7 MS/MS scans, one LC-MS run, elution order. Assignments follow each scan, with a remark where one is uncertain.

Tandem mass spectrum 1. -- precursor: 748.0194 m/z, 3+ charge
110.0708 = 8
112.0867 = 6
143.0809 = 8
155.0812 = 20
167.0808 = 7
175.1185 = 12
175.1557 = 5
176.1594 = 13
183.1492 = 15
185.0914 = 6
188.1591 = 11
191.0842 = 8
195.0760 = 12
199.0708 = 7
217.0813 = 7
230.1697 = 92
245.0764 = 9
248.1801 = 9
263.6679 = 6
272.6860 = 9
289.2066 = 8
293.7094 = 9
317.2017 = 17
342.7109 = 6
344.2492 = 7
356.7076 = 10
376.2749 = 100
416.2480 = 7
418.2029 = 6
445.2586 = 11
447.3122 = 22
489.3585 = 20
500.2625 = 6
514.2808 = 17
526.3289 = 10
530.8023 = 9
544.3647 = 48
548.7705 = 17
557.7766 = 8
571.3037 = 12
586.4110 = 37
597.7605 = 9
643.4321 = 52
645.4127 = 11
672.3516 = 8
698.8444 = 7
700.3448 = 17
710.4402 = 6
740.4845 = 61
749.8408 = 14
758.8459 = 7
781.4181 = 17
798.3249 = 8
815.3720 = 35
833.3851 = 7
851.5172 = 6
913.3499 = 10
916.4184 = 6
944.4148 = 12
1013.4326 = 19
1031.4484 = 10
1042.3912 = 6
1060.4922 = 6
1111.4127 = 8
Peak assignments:
| m/z | ion |
|---|---|
| 376.2749 | y1 |
| 230.1697 | whole tag |
| 740.4845 | y5 |
| 643.4321 | y4 |
| 586.4110 | y3 |
| 815.3720 | b6-98 |
| 155.0812 | internal-PG |
| 489.3585 | y2 |
| 700.3448 | b5-98 |
| 514.2808 | b3-98 |
| 317.2017 | b1 |
| 571.3037 | b4-98 |
| 944.4148 | b7-98 |
| 445.2586 | b2 |
| 1031.4484 | b8-98 |
| 913.3499 | b6 |
| 293.7094 | y3^2+ |
| 245.0764 | internal-ED |
| 1111.4127 | b8-18 |
| 798.3249 | b5 |
| 289.2066 | a1 |
| 217.0813 | internal-ES |
| 199.0708 | internal-ES-18 |
| 1042.3912 | b7 |
| 851.5172 | y6-17 |
Assignment: (+229.16)-SQS(+79.97)GEDESMNQPGPIK(+229.16)
Certainty: 99%

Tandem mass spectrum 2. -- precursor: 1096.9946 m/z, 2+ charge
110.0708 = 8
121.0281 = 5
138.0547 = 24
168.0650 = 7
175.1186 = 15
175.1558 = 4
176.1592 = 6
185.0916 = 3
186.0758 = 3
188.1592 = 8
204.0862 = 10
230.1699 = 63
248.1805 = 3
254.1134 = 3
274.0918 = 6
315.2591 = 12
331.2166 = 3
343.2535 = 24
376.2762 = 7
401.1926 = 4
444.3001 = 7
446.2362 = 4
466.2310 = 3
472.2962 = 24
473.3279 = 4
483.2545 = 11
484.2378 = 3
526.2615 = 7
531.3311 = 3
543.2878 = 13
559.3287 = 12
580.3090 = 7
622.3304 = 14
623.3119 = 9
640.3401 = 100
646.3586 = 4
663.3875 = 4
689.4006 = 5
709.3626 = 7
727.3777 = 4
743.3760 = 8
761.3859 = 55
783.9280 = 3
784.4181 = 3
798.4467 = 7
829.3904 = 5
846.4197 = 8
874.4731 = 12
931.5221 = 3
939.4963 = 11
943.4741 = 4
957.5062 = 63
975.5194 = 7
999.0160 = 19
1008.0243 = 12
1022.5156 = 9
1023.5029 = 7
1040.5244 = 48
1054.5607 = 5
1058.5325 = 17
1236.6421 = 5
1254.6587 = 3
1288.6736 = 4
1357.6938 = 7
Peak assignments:
| m/z | ion |
|---|---|
| 640.3401 | y6 |
| 957.5062 | b7-98 |
| 230.1699 | whole tag |
| 761.3859 | b5 |
| 1040.5244 | y10-98 |
| 472.2962 | b2 |
| 343.2535 | b1 |
| 175.1186 | y1 |
| 622.3304 | y6-18 |
| 543.2878 | y5 |
| 315.2591 | a1 |
| 874.4731 | b6 |
| 559.3287 | b3 |
| 623.3119 | y6-17 |
| 846.4197 | y8-98 |
| 743.3760 | b5-18 |
| 110.0708 | H immonium |
| 444.3001 | a2 |
| 709.3626 | y7-98 |
| 526.2615 | y5-17 |
| 1054.5607 | b8-98 |
| 1288.6736 | b10-98 |
| 646.3586 | b4 |
| 943.4741 | y9-98 |
| 446.2362 | y4 |
| 185.0916 | internal-PS |
| 466.2310 | internal-PPPSS |
| 531.3311 | a3 |
Assignment: (+229.16)-LESSDLT(+79.97)PPHS(+79.97)PPPSSR
Certainty: 99%

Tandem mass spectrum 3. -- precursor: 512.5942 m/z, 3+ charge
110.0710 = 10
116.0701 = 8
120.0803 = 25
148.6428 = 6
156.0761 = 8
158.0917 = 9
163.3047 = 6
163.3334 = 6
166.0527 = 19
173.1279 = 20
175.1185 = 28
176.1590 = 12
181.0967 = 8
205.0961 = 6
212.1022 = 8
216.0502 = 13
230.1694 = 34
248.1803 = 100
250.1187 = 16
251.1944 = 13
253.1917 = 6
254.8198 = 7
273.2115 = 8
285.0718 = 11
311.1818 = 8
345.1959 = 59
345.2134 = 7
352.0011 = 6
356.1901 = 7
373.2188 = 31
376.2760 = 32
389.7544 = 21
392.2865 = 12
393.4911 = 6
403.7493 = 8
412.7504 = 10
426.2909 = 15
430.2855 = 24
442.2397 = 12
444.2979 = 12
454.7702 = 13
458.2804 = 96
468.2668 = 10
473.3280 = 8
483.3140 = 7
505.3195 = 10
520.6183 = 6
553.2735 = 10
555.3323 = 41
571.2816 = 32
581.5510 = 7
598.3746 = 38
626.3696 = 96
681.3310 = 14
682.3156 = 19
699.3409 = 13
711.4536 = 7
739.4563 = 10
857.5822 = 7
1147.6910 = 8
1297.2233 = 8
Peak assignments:
| m/z | ion |
|---|---|
| 626.3696 | b4 |
| 458.2804 | b2 |
| 345.1959 | b1 |
| 555.3323 | b3 |
| 598.3746 | a4 |
| 230.1694 | whole tag |
| 571.2816 | y5-98 |
| 373.2188 | y3 |
| 175.1185 | y1 |
| 430.2855 | a2 |
| 699.3409 | y6-98 |
| 442.2397 | y4-98 |
| 739.4563 | b5 |
| 158.0917 | y1-17 |
| 356.1901 | y3-17 |
| 711.4536 | a5 |
Assignment: (+229.16)-DLPAIQES(+79.97)PTR
Certainty: 99%

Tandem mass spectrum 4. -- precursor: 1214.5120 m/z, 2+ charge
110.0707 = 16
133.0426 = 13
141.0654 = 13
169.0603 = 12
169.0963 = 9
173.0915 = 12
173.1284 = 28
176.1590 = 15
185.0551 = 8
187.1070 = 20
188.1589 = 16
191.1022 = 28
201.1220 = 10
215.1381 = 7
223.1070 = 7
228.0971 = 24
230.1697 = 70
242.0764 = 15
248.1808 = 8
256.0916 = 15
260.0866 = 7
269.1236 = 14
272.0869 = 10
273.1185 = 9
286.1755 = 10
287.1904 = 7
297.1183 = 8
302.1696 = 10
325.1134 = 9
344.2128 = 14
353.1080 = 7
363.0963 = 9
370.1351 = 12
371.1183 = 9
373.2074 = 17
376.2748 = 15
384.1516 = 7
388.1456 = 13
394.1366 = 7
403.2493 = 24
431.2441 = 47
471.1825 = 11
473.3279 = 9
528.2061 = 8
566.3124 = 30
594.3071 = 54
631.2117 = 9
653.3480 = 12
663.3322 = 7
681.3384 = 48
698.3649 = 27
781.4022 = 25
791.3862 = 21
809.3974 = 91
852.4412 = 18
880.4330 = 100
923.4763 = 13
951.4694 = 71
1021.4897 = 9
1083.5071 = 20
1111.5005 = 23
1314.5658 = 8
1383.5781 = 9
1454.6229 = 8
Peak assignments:
| m/z | ion |
|---|---|
| 880.4330 | b7 |
| 809.3974 | b6 |
| 951.4694 | b8 |
| 230.1697 | whole tag |
| 594.3071 | b4 |
| 681.3384 | b5 |
| 431.2441 | b3 |
| 566.3124 | a4 |
| 191.1022 | y2 |
| 781.4022 | a6 |
| 403.2493 | a3 |
| 1111.5005 | b9 |
| 791.3862 | b6-18 |
| 1083.5071 | a9 |
| 852.4412 | a7 |
| 373.2074 | y4-98 |
| 242.0764 | internal-GSD-18 |
| 344.2128 | b2 |
| 923.4763 | a8 |
| 133.0426 | C(cam) immonium |
| 388.1456 | internal-QGSD |
| 653.3480 | a5 |
| 173.0915 | y2-18 |
| 471.1825 | y4 |
| 286.1755 | y3-18 |
| 273.1185 | internal-QGS |
| 363.0963 | internal-C(+57.02)SD |
| 260.0866 | internal-GSD |
| 287.1904 | b1 |
| 663.3322 | b5-18 |
| 215.1381 | internal-LT |
Assignment: (+229.16)-GGSYSQAAC(+57.02)SDSAQGSDVS(+79.97)LTA
Certainty: 80%
Lower-ranked matches: (+229.16)-GGSYSQAAC(+57.02)SDSAQGSDVSLT(+79.97)A (prob. 5%); (+229.16)-GGSYSQAAC(+57.02)SDSAQGS(+79.97)DVSLTA (prob. 5%)

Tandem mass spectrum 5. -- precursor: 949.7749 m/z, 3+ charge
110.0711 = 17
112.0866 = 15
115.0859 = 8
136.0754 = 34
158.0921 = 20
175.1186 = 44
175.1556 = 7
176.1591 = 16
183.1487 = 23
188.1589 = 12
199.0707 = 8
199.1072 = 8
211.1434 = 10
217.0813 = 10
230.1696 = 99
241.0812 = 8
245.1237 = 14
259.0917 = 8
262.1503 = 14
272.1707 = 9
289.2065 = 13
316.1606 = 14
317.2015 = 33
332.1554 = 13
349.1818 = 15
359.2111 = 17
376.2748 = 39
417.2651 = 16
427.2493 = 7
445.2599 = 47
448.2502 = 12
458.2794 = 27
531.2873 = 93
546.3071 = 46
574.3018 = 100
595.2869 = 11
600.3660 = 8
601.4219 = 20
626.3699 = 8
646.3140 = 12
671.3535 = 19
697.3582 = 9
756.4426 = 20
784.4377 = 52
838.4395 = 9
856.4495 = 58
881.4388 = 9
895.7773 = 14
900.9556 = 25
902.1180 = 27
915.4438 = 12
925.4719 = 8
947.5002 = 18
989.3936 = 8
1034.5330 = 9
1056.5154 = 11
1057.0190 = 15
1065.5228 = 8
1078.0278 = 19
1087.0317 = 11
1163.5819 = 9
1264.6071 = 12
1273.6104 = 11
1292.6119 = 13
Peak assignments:
| m/z | ion |
|---|---|
| 574.3018 | b3 |
| 230.1696 | whole tag |
| 531.2873 | y5-64 |
| 856.4495 | y8-64 |
| 784.4377 | b5 |
| 445.2599 | b2 |
| 546.3071 | a3 |
| 175.1186 | y1 |
| 136.0754 | Y immonium |
| 317.2015 | b1 |
| 183.1487 | internal-PI-28 |
| 158.0921 | y1-17 |
| 756.4426 | a5 |
| 1078.0278 | b18-98^2+ |
| 671.3535 | b4 |
| 947.5002 | b6 |
| 417.2651 | a2 |
| 349.1818 | y3 |
| 112.0866 | R-17 immonium |
| 262.1503 | y2 |
| 245.1237 | y2-17 |
| 289.2065 | a1 |
| 1292.6119 | b9 |
| 332.1554 | y3-17 |
| 646.3140 | y6-64 |
| 448.2502 | y4 |
| 915.4438 | b15-98^2+ |
| 595.2869 | y5 |
| 217.0813 | internal-SE |
| 211.1434 | internal-PI |
| 1034.5330 | b7 |
| 1163.5819 | b8 |
| 241.0812 | internal-EE-18 |
| 259.0917 | internal-EE |
| 199.0707 | internal-SE-18 |
| 427.2493 | b2-18 |
Assignment: (+229.16)-SQEPIYSEEASGPRS(+79.97)PLDM(+15.99)VSSR
Certainty: 90%
Lower-ranked matches: (+229.16)-SQEPIYSEEAS(+79.97)GPRSPLDM(+15.99)VSSR (prob. 5%)

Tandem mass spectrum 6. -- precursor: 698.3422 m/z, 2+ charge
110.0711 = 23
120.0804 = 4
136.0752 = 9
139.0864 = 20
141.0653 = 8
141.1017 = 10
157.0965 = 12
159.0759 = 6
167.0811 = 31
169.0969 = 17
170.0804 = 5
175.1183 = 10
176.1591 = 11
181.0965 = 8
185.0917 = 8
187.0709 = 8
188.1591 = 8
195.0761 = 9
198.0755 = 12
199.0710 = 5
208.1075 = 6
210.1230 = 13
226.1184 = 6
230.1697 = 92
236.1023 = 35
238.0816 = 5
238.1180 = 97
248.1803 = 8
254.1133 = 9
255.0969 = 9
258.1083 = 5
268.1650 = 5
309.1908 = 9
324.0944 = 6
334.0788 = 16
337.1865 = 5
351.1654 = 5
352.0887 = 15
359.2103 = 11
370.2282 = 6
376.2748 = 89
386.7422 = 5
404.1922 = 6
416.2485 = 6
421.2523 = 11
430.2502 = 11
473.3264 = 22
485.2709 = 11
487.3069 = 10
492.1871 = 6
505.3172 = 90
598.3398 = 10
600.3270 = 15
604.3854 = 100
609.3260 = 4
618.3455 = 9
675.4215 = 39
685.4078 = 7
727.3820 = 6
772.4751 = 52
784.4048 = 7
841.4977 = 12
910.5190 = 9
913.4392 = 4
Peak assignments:
| m/z | ion |
|---|---|
| 604.3854 | y3 |
| 230.1697 | whole tag |
| 505.3172 | y2 |
| 376.2748 | y1 |
| 772.4751 | y5 |
| 675.4215 | y4 |
| 334.0788 | internal-PSS(+79.97)-18 |
| 352.0887 | internal-PSS(+79.97) |
| 841.4977 | y6-98 |
| 421.2523 | y6-98^2+ |
| 487.3069 | y2-18 |
| 268.1650 | internal-PAV |
| 386.7422 | y5^2+ |
Assignment: (+42.01)-MVPSS(+79.97)PAVEK(+229.16)
Certainty: 95%

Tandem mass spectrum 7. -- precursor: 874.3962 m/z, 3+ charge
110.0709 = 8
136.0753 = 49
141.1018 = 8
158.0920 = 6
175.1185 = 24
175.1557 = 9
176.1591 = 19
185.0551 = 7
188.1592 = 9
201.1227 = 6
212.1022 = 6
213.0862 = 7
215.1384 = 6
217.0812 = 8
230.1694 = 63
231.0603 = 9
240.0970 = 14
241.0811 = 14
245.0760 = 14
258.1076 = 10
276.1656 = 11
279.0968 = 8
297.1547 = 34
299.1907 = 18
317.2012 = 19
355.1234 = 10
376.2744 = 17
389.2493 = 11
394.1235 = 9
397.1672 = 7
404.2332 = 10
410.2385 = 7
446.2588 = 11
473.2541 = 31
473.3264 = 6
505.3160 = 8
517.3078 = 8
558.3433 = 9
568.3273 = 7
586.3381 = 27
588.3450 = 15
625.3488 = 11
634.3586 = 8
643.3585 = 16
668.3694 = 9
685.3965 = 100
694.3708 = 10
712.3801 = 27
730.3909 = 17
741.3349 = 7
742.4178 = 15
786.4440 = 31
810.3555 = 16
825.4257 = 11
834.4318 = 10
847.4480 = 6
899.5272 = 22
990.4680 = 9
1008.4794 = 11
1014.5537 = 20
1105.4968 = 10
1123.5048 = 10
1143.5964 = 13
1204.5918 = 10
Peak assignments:
| m/z | ion |
|---|---|
| 685.3965 | y6 |
| 230.1694 | whole tag |
| 136.0753 | Y immonium |
| 297.1547 | internal-PAQ |
| 786.4440 | y7 |
| 473.2541 | b3-98 |
| 586.3381 | b4-98 |
| 175.1185 | y1 |
| 899.5272 | y8 |
| 1014.5537 | y9 |
| 317.2012 | b1 |
| 730.3909 | b6-98 |
| 643.3585 | b5-98 |
| 810.3555 | b6-18 |
| 588.3450 | y5 |
| 245.0760 | internal-DE |
| 240.0970 | internal-EQ-18 |
| 1143.5964 | y10 |
| 389.2493 | y3 |
| 1008.4794 | b8-98 |
| 276.1656 | y2 |
| 1123.5048 | b9-98 |
| 258.1076 | internal-EQ |
| 404.2332 | b2 |
| 668.3694 | y6-17 |
| 394.1235 | internal-YDD |
| 231.0603 | internal-DD |
| 517.3078 | y4 |
| 279.0968 | internal-YD |
| 217.0812 | internal-DE-28 |
| 741.3349 | b5 |
| 410.2385 | internal-PAQL |
| 158.0920 | y1-17 |
| 215.1384 | internal-LT |
Assignment: (+229.16)-SSS(+79.97)LGSYDDEQEDLTPAQLTR
Certainty: 95%

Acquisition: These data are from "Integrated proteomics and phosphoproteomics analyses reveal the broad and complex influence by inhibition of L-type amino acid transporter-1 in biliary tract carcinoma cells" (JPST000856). Species sampled: Homo sapiens. Cells treated with JPH203 for 1 day; proteins digested, TMT-labelled, phosphopeptides enriched by immobilized metal affinity chromatography (IMAC) or whole proteome analysed; fractionated; LC-MS/MS on Q Exactive with MS2-based TMT quantitation. Conditions of this sample: strain: KKU-100; material: biliary tract cancer cells; extract: IMAC phosphopeptide enrichment. Protease used: trypsin. The peptides were measured on Q Exactive.